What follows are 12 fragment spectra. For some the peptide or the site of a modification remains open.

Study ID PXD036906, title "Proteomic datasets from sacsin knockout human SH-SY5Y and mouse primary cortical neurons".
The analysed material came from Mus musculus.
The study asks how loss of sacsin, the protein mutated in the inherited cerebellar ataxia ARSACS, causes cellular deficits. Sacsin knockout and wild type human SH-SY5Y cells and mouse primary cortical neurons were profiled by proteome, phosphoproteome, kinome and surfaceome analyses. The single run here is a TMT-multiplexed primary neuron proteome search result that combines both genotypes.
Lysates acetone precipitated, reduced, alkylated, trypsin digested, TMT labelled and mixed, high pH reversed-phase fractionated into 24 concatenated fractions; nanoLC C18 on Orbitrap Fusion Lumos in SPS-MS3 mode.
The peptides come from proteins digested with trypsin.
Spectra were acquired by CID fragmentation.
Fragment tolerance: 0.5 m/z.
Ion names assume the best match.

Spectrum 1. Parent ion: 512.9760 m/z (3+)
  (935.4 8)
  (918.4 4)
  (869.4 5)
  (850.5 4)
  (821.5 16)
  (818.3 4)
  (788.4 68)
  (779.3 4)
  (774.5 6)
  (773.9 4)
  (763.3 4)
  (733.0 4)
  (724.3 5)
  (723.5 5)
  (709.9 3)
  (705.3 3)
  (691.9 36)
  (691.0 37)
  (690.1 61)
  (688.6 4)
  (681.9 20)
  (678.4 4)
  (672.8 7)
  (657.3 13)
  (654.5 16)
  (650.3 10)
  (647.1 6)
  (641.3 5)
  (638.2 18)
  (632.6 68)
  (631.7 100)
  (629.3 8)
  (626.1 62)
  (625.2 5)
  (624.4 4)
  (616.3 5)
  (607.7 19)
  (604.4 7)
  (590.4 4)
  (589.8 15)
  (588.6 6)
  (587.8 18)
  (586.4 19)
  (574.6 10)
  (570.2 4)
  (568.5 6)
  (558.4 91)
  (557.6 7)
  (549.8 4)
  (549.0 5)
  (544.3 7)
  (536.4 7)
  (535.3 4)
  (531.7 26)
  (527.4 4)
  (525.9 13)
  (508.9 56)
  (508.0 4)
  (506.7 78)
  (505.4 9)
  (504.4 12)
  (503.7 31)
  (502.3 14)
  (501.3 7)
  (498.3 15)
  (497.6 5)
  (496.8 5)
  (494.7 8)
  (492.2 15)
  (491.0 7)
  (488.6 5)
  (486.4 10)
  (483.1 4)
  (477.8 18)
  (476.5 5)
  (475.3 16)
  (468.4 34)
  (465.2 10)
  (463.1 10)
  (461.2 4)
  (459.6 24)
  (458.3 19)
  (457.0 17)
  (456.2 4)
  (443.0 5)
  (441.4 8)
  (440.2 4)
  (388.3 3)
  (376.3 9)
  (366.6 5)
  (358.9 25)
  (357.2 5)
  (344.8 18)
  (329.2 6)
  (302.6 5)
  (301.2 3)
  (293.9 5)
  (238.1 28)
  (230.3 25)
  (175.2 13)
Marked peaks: 506.7: b(5)^2, 358.9: b(2)^2, 681.9: b(8)^2, 587.8: b(6)^2, 457.0: b(4)^2, 821.5: y(7), 589.8: y(8)^2, 175.2: y(1), 629.3: b(7)-H2O^2, 625.2: y(5)
First choice: (tmt)-EK(tmt)PVVYTSR, probability 0.85; anything else, probability 0.15
Mods: a TMT 6/10/11-plex tag on the N-terminus and a TMT 6/10/11-plex tag on K2
Formula: C64[13C]8H119N15[15N]2O19
Matched intensity: 14%
Cleavages seen: 6 of 8

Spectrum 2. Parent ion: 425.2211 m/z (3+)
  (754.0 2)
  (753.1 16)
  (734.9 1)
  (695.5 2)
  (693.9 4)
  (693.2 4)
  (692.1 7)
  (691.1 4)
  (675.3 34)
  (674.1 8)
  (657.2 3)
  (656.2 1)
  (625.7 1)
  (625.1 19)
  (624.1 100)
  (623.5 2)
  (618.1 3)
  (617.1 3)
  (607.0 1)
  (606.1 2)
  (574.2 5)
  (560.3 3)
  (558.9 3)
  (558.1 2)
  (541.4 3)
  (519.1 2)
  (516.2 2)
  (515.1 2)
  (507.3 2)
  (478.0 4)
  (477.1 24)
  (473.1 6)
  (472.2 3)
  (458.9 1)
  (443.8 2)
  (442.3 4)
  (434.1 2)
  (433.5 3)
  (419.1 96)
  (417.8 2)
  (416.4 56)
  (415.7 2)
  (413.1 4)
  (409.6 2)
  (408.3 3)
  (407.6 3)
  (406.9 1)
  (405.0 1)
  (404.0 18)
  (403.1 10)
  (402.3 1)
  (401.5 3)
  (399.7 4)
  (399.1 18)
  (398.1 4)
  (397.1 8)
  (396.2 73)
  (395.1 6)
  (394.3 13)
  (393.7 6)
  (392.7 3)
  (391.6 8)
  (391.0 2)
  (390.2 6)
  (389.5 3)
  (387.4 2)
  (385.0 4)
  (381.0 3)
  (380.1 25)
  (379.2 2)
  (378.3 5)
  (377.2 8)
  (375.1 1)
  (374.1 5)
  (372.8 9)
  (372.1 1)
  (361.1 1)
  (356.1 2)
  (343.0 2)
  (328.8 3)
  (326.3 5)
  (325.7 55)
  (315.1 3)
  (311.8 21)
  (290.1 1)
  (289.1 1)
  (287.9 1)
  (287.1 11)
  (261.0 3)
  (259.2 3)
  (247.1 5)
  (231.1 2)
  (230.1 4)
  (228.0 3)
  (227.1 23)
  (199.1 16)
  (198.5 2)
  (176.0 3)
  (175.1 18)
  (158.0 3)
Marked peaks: 624.1: y(5), 419.1: precursor-H2O^3, 396.2: a(2), 325.7: b(4)^2, 477.1: y(4), 625.1: y(5)+i, 399.1: b(5)^2, 175.1: y(1), 287.1: b(1), 478.0: y(4)+i
First choice: (tmt)-GHPEFSTNR, probability 0.80; anything else, probability 0.20

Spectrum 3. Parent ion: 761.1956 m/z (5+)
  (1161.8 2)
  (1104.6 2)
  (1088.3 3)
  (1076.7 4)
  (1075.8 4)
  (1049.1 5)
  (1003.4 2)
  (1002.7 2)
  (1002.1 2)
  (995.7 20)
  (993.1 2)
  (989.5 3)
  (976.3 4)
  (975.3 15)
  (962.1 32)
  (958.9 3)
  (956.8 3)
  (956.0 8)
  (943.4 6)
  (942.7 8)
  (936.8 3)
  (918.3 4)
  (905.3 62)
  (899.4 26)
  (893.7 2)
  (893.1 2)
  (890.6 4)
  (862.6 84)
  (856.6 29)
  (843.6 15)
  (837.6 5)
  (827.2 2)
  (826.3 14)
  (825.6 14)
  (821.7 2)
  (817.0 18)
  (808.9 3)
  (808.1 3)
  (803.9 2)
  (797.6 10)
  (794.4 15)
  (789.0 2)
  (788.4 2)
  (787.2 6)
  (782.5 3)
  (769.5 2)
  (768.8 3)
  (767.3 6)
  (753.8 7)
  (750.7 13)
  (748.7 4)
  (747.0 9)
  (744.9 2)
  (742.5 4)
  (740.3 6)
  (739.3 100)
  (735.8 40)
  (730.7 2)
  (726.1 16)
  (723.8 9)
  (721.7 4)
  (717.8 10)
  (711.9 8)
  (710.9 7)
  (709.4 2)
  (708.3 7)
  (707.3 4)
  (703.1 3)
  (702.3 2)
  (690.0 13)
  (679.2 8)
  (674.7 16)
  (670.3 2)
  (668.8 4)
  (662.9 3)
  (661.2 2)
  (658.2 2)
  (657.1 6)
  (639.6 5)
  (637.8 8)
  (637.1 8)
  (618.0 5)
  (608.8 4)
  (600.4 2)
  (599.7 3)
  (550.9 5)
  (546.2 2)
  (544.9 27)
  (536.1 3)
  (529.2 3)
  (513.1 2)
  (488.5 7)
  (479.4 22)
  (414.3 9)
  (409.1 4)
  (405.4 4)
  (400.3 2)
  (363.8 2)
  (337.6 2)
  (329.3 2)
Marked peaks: no assignments
First choice: unidentified

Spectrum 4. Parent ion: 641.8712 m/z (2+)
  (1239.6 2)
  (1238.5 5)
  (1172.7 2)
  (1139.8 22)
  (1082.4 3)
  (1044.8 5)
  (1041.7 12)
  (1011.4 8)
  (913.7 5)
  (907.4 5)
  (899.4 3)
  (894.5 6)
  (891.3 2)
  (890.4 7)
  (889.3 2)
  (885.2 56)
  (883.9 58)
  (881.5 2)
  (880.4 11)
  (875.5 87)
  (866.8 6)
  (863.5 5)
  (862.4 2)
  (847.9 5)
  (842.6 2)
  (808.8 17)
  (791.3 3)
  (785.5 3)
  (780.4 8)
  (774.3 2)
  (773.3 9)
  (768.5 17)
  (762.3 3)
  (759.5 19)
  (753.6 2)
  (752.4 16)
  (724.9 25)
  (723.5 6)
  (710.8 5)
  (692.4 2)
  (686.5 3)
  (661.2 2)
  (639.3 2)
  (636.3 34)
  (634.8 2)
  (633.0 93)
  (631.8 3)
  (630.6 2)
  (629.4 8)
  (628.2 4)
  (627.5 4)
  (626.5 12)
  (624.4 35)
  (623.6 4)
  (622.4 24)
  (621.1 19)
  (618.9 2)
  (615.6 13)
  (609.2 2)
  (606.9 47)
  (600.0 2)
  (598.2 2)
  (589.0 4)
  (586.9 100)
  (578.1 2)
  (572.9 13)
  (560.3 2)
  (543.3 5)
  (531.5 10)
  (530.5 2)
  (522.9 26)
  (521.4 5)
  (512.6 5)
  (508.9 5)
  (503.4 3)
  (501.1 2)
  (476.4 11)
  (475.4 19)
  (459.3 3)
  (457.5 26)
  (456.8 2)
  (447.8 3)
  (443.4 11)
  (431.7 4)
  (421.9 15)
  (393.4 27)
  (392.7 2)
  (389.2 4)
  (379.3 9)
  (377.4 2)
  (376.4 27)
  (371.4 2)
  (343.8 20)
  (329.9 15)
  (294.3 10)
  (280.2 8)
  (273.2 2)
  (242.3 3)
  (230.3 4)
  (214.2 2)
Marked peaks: no assignments
First choice: no reliable match

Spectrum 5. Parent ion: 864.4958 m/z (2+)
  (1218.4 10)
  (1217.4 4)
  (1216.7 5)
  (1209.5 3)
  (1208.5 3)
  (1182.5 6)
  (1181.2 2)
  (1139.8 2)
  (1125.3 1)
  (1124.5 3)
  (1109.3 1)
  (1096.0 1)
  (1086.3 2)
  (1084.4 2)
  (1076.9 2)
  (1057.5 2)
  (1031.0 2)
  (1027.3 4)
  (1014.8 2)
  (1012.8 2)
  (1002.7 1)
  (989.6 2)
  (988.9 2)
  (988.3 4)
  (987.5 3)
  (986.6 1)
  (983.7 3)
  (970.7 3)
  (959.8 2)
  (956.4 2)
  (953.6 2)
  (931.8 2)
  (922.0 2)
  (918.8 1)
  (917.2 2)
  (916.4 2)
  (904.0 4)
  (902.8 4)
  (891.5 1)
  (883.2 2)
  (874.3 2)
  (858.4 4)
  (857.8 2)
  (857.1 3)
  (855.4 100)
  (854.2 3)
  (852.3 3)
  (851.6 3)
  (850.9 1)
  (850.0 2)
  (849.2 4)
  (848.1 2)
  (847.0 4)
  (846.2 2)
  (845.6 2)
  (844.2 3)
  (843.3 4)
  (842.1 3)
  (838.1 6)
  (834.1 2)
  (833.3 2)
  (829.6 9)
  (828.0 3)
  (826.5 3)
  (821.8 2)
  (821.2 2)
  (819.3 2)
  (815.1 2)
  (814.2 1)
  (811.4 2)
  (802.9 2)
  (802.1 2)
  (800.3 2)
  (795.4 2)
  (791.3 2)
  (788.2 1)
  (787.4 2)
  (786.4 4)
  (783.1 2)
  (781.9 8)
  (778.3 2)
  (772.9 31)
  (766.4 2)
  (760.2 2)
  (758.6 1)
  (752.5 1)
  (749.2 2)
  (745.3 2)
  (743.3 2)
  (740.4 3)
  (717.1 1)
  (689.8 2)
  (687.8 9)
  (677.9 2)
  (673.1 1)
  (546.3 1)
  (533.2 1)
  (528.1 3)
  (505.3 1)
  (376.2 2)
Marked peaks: no assignments
First choice: unknown

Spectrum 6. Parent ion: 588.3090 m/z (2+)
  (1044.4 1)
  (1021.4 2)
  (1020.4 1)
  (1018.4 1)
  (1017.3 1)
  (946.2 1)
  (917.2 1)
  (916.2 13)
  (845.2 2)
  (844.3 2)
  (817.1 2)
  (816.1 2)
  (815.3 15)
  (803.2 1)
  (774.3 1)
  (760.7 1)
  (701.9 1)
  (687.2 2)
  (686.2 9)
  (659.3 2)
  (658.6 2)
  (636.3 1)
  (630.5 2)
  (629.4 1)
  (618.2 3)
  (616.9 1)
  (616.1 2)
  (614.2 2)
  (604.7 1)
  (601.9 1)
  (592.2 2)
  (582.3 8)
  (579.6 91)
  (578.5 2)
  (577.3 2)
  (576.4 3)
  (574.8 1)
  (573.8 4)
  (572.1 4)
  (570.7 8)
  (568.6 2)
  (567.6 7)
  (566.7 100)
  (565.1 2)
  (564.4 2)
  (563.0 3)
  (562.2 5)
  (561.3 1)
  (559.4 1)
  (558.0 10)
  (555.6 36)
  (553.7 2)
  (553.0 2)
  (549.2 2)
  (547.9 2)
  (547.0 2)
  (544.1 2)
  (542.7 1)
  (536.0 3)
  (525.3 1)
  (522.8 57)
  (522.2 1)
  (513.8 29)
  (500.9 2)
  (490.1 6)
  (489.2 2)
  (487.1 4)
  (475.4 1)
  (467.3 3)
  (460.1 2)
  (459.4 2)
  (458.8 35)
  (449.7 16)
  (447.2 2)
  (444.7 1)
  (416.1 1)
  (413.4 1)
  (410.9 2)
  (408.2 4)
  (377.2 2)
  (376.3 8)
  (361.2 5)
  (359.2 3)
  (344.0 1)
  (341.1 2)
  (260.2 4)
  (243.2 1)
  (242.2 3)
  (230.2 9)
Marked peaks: 579.6: precursor-H2O^2, 815.3: b(5), 916.2: b(6), 558.0: b(3), 686.2: b(4), 490.1: y(4), 361.2: y(3), 260.2: y(2), 618.2: y(5), 816.1: b(5)+i, 687.2: b(4)+i, 917.2: b(6)+i
First choice: (tmt)-DNVQETQI, probability 0.85; anything else, probability 0.15
Mods: a TMT 6/10/11-plex tag on the N-terminus
Formula: C46[13C]4H83N12[15N]O19
Matched intensity: 27%
Cleavages seen: 4 of 7

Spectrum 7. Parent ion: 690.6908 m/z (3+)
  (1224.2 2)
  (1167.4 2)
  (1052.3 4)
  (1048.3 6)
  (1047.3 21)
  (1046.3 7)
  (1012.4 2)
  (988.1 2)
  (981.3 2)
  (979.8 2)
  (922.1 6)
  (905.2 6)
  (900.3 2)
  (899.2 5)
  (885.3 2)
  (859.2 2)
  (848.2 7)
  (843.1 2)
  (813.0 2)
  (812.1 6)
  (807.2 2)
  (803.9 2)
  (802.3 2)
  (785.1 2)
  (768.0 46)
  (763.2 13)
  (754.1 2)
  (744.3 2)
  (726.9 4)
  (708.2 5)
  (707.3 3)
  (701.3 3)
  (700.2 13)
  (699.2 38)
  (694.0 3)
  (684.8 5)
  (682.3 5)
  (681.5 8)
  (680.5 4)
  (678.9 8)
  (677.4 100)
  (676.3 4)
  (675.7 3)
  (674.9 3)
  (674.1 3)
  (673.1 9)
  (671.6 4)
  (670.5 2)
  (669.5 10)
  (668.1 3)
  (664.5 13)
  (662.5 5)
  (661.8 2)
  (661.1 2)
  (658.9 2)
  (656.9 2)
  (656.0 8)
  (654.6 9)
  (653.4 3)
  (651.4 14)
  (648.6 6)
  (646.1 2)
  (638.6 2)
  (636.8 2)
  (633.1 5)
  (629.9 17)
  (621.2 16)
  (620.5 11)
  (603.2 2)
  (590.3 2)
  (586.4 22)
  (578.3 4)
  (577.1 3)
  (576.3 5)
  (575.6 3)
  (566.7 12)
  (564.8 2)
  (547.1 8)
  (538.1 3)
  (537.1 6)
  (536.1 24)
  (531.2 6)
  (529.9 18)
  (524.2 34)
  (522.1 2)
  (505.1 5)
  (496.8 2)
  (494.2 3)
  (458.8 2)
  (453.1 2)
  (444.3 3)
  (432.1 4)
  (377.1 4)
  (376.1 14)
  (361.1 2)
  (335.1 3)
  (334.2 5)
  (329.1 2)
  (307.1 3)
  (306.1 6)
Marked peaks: 677.4: b(12)-H2O^2, 768.0: b(13)^2, 699.2: y(3), 536.1: y(2), 586.4: b(10)^2, 529.9: b(9)^2, 629.9: b(11)^2, 621.2: b(11)-H2O^2 or b(11)-NH3^2, 376.1: y(1), 700.2: y(3)+i, 537.1: y(2)+i, 377.1: y(1)+i
First choice: (tmt)-DQEGDAAAALSLYC(cam)K(tmt), probability 0.90
Mods: a TMT 6/10/11-plex tag on the N-terminus, carbamidomethylation on C14 and a TMT 6/10/11-plex tag on K15
Formula: C83[13C]8H146N20[15N]2O30S
Matched intensity: 43%
Cleavages seen: 6 of 14

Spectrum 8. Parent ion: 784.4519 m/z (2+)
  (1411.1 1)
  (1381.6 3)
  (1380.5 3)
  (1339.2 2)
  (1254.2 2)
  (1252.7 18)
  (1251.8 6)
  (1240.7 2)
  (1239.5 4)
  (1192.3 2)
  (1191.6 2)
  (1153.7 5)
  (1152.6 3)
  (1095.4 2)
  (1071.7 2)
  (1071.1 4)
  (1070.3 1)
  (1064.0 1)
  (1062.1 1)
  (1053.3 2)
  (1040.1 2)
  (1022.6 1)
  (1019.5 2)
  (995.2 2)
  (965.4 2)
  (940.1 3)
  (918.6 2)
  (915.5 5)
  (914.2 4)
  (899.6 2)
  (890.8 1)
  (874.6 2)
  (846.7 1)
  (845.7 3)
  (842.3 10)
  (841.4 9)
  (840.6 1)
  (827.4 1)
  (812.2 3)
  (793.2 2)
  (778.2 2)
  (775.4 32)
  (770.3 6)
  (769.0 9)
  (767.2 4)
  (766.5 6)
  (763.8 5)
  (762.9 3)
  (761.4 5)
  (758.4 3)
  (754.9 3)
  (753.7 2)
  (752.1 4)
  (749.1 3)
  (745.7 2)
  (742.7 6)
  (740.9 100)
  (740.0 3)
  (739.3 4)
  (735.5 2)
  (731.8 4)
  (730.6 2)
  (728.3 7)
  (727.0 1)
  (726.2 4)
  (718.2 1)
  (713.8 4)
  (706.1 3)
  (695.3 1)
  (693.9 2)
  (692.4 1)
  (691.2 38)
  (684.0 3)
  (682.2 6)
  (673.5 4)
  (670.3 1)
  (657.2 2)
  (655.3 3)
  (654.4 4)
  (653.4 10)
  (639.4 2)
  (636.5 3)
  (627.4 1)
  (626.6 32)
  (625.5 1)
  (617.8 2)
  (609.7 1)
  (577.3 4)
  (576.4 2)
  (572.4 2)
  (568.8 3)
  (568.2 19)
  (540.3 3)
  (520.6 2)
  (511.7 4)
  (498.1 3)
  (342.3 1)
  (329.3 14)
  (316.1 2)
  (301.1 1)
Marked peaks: no assignments
First choice: no peptide assigned

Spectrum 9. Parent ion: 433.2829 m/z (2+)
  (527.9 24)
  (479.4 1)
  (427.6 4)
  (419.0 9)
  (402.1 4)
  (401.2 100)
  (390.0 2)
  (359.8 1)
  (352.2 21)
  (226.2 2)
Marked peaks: no assignments
First choice: no reliable match

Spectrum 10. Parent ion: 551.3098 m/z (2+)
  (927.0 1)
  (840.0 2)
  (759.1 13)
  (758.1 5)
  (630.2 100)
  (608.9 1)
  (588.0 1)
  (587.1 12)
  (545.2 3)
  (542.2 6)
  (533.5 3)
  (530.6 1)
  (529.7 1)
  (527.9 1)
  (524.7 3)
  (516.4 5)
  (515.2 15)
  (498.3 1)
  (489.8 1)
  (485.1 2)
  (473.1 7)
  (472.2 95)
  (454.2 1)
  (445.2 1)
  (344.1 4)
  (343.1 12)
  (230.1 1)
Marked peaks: 630.2: b(4), 472.2: y(4), 515.2: b(3), 759.1: y(7), 343.1: b(1), 587.1: y(5), 473.1: y(4)+i, 542.2: precursor-H2O^2, 454.2: y(4)-H2O, 588.0: y(5)+i
First choice: (tmt)-LGDDPLSR, probability 0.70; anything else, probability 0.30

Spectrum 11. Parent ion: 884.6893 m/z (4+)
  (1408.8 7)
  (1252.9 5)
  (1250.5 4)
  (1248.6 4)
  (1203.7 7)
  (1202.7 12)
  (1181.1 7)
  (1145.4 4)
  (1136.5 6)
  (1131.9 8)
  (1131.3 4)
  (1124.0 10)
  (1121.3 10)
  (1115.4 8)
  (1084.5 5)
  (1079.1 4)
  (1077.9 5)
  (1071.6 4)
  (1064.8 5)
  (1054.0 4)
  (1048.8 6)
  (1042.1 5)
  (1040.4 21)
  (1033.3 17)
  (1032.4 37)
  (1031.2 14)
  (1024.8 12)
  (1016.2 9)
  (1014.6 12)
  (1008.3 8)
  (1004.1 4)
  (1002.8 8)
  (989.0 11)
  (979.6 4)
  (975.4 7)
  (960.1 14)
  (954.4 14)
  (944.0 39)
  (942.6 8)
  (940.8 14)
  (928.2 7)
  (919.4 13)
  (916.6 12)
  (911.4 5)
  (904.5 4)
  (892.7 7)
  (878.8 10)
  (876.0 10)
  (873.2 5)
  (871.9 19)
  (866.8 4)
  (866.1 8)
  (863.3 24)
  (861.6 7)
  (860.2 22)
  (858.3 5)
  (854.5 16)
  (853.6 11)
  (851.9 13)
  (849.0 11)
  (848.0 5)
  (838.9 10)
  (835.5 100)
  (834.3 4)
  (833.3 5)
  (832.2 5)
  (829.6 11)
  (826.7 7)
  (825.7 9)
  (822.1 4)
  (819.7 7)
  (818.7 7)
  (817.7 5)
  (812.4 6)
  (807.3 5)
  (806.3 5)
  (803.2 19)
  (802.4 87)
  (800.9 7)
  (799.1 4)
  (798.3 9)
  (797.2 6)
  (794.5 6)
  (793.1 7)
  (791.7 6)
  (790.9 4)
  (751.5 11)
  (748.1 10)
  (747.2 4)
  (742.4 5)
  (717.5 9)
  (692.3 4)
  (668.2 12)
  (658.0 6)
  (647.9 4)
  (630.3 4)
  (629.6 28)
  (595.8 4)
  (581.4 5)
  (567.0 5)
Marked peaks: no assignments
First choice: no peptide assigned

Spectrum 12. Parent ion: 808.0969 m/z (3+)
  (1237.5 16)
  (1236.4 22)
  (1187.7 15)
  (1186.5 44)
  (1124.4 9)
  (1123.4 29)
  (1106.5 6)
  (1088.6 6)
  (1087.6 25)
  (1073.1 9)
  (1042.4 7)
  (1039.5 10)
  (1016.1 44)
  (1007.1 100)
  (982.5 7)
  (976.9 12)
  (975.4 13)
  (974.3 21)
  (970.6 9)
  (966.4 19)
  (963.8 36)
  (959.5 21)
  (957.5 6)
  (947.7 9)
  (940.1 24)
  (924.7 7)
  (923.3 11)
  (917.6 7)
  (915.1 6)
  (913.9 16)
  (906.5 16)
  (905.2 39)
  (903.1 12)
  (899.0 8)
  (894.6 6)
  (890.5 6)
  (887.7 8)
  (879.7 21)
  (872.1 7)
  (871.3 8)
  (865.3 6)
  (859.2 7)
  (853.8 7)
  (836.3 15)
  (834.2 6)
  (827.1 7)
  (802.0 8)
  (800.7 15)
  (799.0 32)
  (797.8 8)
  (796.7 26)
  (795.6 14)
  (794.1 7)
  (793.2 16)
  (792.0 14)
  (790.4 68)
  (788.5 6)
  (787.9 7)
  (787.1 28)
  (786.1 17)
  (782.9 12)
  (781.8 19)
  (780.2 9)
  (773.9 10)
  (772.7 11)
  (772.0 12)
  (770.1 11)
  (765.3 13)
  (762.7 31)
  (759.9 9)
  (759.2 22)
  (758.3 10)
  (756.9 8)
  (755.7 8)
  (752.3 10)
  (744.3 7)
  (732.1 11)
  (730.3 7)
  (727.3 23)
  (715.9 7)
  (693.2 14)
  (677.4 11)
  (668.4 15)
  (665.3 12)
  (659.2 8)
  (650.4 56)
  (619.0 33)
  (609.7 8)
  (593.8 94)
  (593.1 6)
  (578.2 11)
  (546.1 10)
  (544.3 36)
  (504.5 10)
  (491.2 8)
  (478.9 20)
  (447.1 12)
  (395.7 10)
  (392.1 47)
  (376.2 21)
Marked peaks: no assignments
First choice: no peptide assigned